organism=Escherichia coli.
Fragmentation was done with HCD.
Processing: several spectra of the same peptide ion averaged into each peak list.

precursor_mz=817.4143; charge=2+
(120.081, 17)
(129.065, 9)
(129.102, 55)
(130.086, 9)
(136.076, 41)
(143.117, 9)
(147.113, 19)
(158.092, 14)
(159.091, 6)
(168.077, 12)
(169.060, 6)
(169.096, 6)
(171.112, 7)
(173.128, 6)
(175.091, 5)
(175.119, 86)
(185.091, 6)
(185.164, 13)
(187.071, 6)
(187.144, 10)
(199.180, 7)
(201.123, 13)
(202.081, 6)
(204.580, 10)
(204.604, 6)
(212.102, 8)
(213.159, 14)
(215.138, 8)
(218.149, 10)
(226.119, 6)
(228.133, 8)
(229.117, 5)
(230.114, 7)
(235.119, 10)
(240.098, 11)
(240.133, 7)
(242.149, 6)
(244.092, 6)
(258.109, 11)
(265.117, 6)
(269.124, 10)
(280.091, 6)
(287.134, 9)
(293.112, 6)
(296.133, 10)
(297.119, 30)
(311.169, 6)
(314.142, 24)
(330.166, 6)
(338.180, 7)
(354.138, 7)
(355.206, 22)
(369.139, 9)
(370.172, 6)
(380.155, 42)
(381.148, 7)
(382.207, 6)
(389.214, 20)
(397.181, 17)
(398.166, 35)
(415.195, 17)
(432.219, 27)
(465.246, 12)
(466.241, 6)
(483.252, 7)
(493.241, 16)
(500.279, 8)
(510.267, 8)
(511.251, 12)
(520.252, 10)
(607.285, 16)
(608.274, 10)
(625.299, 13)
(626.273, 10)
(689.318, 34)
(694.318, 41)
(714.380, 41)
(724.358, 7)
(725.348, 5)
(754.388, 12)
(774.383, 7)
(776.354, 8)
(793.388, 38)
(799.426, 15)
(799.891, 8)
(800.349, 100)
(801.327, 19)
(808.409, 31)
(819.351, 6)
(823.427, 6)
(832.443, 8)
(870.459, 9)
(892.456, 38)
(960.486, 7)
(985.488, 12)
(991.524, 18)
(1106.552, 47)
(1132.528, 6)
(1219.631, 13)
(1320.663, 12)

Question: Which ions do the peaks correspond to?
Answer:
mz,ion
129.102,y1-H2O
130.086,y1-NH3
147.113,y1
158.092,a2
168.077,b2-H2O
169.060,b2-NH3
201.123,y2-NH3
218.149,y2
269.124,internal-GQT-H2O
287.134,internal-GQT
296.133,b3-H2O
297.119,b3-NH3
314.142,b3
330.166,internal-TID
389.214,y4
397.181,b4-H2O
398.166,b4-NH3
415.195,b4
510.267,b5-H2O
511.251,b5-NH3
520.252,y5
607.285,y6
625.299,b6-H2O
626.273,b6-NH3
694.318,y7
724.358,b7-H2O
725.348,b7-NH3
776.354,y8-NH3
793.388,y8
808.409,prec-H2O(2+)
823.427,b8-H2O
892.456,y9
991.524,y10
1106.552,y11
1219.631,y12
1320.663,y13

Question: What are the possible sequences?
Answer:
1. QGQTIDVVVSSMGNAK - very high, 99%

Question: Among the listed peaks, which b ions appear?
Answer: b3 and b4.

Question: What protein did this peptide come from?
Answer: Flagellar P-ring protein (flgI, P0A6S3), residues 99 to 114.